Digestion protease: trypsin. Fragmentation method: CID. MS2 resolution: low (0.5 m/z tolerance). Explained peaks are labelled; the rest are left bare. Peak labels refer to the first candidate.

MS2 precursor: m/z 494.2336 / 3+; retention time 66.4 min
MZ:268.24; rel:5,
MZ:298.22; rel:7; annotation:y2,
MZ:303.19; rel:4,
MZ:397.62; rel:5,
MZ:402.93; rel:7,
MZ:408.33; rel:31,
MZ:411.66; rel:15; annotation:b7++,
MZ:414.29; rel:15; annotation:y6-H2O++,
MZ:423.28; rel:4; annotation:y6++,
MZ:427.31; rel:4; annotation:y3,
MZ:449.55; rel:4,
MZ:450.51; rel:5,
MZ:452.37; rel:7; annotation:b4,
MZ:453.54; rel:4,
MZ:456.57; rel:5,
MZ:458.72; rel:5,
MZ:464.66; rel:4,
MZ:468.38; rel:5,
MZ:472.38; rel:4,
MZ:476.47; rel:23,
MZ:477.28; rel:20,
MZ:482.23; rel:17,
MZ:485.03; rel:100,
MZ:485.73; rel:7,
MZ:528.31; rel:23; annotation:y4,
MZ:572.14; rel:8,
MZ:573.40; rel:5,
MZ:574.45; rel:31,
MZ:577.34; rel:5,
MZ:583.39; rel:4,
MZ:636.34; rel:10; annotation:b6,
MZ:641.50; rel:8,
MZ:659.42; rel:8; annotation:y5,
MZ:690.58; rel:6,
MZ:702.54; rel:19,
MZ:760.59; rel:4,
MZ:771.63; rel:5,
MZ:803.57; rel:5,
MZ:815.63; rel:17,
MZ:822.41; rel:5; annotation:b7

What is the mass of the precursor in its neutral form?
Take the m/z, subtract 1.00728, multiply what remains by 3, and you get 1479.679 Da.

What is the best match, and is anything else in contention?
AHNEPSWMTELR(+10) (almost certain, 99%)

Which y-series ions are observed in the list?
y2, y3, y4, y5 and y6.

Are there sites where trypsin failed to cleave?
Zero.

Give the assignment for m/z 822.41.
The m/z 822.41 peak is b7, meaning the first 7 residues (AHNEPSW), charge 1+.

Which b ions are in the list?
b4, b6 and b7.